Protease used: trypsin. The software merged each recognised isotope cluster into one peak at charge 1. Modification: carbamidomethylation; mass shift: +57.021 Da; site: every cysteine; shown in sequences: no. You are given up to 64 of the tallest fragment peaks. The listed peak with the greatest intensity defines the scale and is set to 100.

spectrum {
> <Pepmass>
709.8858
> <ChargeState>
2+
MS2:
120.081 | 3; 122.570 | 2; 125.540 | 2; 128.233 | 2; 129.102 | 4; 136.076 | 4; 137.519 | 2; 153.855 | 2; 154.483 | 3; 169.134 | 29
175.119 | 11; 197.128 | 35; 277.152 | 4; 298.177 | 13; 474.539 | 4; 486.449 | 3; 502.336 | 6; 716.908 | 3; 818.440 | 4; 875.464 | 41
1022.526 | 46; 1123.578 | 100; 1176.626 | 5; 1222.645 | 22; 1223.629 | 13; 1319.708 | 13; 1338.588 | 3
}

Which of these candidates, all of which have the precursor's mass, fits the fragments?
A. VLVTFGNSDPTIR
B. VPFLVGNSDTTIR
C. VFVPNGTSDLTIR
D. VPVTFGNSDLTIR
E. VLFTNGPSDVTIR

VPVTFGNSDLTIR, listed as D. Matched b and y ions stand at 3 for A, 4 for B, 3 for C, 9 for D and 2 for E.

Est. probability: 99%
Marked peaks:
y1: 175.119
y4: 502.336
y7: 818.440
y8: 875.464
y9: 1022.526
y10: 1123.578
y11: 1222.645
y12: 1319.708
b2: 197.128
a2: 169.134
int PVT: 298.177
imm(F): 120.081